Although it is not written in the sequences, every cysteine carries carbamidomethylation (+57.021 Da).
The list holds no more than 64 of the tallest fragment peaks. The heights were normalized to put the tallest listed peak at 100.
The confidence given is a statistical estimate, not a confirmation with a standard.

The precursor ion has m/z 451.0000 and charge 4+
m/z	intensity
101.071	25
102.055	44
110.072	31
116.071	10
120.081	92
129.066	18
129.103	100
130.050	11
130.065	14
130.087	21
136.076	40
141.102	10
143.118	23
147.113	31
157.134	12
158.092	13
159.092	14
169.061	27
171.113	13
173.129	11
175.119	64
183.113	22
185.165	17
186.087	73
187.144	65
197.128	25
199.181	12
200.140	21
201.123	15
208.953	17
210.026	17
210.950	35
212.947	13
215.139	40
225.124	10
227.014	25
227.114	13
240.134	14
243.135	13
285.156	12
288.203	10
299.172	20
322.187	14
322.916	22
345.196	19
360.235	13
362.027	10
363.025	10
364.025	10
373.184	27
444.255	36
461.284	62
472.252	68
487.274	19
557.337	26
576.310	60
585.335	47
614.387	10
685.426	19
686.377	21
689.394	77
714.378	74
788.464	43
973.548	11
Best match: SREVLELGQVLDTGKR selected as M+1
Conf.: favoured, 70%
Could also be: SREVLELGQ(+0.98)VLDTGKR (outside chance, 20%)
A deamidated peptide is hard to tell from a heavier isotope of the unmodified one.
Source protein: Protein canopy homolog 4 (CNPY4, Q8N129) | Protein positions: 58-73 | Species: Homo sapiens | Neutral mass: 1799.971 Da (M+1 peak)
Assigned peaks, taking the likeliest candidate:
101.071	25	immonium Q
102.055	44	immonium E
110.072	31	?
116.071	10	?
120.081	92	?
129.066	18	?
129.103	100	?
130.050	11	?
130.065	14	?
130.087	21	?
136.076	40	?
141.102	10	?
143.118	23	?
147.113	31	?
157.134	12	?
158.092	13	y1-NH3
159.092	14	?
169.061	27	?
171.113	13	?
173.129	11	?
175.119	64	y1
183.113	22	?
185.165	17	?
186.087	73	?
187.144	65	?
197.128	25	?
199.181	12	?
200.140	21	?
201.123	15	?
208.953	17	?
210.026	17	?
210.950	35	?
212.947	13	?
215.139	40	?
225.124	10	?
227.014	25	?
227.114	13	b2-NH3
240.134	14	?
243.135	13	?
285.156	12	int GQV
288.203	10	?
299.172	20	int LGQ
322.187	14	?
322.916	22	?
345.196	19	?
360.235	13	y3
362.027	10	?
363.025	10	?
364.025	10	?
373.184	27	b3
444.255	36	y4-NH3
461.284	62	y4
472.252	68	b4
487.274	19	y9²⁺
557.337	26	a5
576.310	60	y5
585.335	47	b5
614.387	10	?
685.426	19	?
686.377	21	?
689.394	77	y6
714.378	74	b6
788.464	43	y7
973.548	11	y9

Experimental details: In terms of species, the sample is from Homo sapiens. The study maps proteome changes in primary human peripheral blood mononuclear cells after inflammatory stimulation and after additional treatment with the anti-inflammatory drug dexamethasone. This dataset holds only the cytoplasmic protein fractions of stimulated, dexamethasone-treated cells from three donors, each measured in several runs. Experimental condition: material: peripheral blood mononuclear cells; treatment: inflammatory stimulation plus dexamethasone; extract: cytoplasmic proteins. Proteolytic enzyme: trypsin. Note that fragmentation was by HCD.